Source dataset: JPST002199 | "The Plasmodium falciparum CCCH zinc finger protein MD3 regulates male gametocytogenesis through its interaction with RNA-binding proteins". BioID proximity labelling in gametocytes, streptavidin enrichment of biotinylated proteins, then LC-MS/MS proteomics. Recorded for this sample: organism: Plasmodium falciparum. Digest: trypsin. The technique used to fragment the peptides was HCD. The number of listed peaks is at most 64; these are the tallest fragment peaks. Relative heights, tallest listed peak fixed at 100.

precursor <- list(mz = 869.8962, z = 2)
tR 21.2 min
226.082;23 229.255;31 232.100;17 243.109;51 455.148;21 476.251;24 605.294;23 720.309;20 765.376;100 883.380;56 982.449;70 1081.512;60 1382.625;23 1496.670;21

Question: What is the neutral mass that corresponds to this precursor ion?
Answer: 1737.778 Da, found by subtracting 1.00728 from the m/z and multiplying the difference by 2.

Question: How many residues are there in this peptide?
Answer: Length: 15 residues.

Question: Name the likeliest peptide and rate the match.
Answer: NQNDSVVVYDENTNK
Confidence: confident, 99%

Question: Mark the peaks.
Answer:
226.082: b2-NH3
243.109: b2
455.148: b4-NH3
476.251: y4
605.294: y5
720.309: y6
883.380: y7
982.449: y8
1081.512: y9
1382.625: y12
1496.670: y13

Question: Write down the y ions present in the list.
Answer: y4, y5, y6, y7, y8, y9, y12 and y13.

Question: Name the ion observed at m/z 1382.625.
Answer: What appears at m/z 1382.625 is y12, namely the last 12 residues (DSVVVYDENTNK), charge 1+.

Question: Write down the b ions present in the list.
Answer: b2.

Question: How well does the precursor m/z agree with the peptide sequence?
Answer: From the calculated m/z, 869.8976, an error of -1.6 ppm follows.